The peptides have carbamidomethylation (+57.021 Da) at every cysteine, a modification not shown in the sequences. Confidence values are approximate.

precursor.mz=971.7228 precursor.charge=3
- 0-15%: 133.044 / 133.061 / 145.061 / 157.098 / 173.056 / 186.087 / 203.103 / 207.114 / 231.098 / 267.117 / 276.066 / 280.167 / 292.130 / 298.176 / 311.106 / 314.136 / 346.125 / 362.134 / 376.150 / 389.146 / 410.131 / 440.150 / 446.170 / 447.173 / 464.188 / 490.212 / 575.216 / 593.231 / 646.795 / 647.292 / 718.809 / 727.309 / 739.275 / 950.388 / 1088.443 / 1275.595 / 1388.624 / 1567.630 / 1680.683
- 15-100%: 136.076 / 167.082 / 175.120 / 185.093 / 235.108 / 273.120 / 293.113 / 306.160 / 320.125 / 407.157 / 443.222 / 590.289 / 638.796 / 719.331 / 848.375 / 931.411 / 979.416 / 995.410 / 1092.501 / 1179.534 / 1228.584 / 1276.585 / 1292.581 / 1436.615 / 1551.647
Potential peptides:
  GDFSGQM(+15.99)YETTEDCPSIMEQ(+0.98)FHMR (confidence 0.99)
Mods: oxidation on M7 and deamidation on Q20
Chemical formula: C121H177N31O45S4
Monoisotopic mass: 2912.1398 Da
Explained intensity: 81%
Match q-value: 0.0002
Source protein: Gamma-crystallin S (CRYGS, P22914)
Organism: Homo sapiens
Order not shown by the fragments: G1-D2, G5-M7, Y8-T11
Peak annotations:
979.416: y7
1276.585: y10
848.375: y6
590.289: y4
719.331: y5
443.222: y3
175.120: y1
638.796: y10++
306.160: y2
1092.501: y8
235.108: FS internal
185.093: PS internal
1179.534: y9
320.125: b3
273.120: SGQ internal
136.076: Imm-Y
1436.615: y11
407.157: b4
167.082: PS-H2O internal
293.113: YE internal
1551.647: y12
133.044: Imm-C(cam)
186.087: GQ internal
389.146: b4-H2O
231.098: ET internal
203.103: TT internal
447.173: TTED internal
346.125: TED internal
280.167: PSI-H2O internal
739.275: b7
718.809: y11++
207.114: FS-CO internal
157.098: PS-CO internal
145.061: a2
298.176: PSI internal
575.216: b6-NH3
276.066: DC internal
292.130: a3
311.106: M(+15.99)Y internal
440.150: M(+15.99)YE internal
446.170: b5-H2O
950.388: precursor-CH4SO+++
173.056: b2
490.212: y7++
1680.683: y13

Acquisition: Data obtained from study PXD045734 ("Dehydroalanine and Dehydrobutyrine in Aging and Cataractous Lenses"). The sample analysed here came from Homo sapiens. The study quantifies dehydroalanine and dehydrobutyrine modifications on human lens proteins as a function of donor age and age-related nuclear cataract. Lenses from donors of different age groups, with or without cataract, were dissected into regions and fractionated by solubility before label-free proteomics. Sample details: material: lens fiber cells; extract: urea-insoluble fraction; lens region: inner nucleus. The digestion used trypsin. The measurements used Q Exactive as the mass spectrometer and HCD for fragmentation.